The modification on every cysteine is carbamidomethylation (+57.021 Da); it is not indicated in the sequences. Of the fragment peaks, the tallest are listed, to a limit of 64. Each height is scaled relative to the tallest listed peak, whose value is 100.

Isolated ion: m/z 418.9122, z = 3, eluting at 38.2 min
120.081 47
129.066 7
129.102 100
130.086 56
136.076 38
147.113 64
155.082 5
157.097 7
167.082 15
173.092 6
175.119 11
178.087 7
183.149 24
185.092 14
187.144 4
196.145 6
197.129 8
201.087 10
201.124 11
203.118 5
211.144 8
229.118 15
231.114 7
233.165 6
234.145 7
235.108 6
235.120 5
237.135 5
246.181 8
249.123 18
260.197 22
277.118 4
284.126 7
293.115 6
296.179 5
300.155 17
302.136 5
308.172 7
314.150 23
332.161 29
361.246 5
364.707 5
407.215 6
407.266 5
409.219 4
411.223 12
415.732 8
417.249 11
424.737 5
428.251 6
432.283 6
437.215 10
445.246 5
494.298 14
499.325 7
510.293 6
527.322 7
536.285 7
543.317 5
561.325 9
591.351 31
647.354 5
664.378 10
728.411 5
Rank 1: KVEAVHPSFIK
Match confidence: 99%
Chemical formula: C59H95N15O15
Calculated monoisotopic mass: 1253.7132 Da
Error: +1.2 ppm
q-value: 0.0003
Source protein: Sodium/glutamate symporter (TDE_0361, Q73QT2)
Residues: 215-225
Neutral mass: 1253.715 Da
Order not shown by the fragments: K1-A4
Ions assigned: imm(F) at 120.081, y1-H2O at 129.102, y1-NH3 at 130.086, y1 at 147.113, b2-NH3 at 211.144, y2 at 260.197, y5^2 at 296.179, int(VEA) at 300.155, int(AVH) at 308.172, int(PSF-H2O) at 314.150, int(PSF) at 332.161, y6^2 at 364.707, y3 at 407.266, b4-NH3 at 411.223, b8-H2O^2 at 415.732, b8^2 at 424.737, b4 at 428.251, int(EAVH) at 437.215, int(PSFI) at 445.246, y4 at 494.298, a5 at 499.325, b5-NH3 at 510.293, b5 at 527.322, y5 at 591.351, b6-NH3 at 647.354, b6 at 664.378, y6 at 728.411

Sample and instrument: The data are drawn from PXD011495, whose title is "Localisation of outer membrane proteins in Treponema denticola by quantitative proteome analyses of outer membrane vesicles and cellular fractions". The analysed material came from Treponema denticola ATCC 35405. Recorded for this sample: strain: ATCC 35405. The sample was digested using trypsin. Fragmentation: HCD; instrument: Q Exactive.